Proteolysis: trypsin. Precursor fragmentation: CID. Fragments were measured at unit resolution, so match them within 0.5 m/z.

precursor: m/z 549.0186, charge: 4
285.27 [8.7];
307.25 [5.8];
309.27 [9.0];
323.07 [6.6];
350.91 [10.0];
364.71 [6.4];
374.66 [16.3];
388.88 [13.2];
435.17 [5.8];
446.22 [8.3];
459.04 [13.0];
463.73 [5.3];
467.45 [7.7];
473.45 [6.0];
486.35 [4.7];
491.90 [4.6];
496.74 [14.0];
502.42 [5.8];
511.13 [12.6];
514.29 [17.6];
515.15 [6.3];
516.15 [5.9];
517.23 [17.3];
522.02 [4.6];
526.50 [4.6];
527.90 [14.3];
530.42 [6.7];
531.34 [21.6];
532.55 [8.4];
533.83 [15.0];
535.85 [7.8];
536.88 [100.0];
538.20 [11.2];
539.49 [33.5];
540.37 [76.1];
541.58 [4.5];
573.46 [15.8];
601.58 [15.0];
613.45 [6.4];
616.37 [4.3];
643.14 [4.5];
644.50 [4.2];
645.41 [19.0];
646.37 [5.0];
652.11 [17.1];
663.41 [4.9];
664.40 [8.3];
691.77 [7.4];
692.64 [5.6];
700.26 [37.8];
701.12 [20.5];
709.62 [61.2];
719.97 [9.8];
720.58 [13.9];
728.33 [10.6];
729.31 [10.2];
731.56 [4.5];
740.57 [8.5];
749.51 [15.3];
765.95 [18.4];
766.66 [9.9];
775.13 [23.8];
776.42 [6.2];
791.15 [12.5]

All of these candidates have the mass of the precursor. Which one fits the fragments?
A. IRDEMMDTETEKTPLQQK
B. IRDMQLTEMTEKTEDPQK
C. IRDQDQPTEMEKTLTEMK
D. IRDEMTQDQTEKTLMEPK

A, sequence IRDEMMDTETEKTPLQQK.

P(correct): 99%
Peak labels:
388.88,b6^2
446.22,b7^2
496.74,b8^2
514.29,b4
515.15,b4 13C
536.88,y9^2
601.58,y10^2
613.45,y5
645.41,b5
646.37,b5 13C
652.11,y11^2
709.62,y12^2
740.57,b12^2
775.13,y13^2
776.42,b6
791.15,b13^2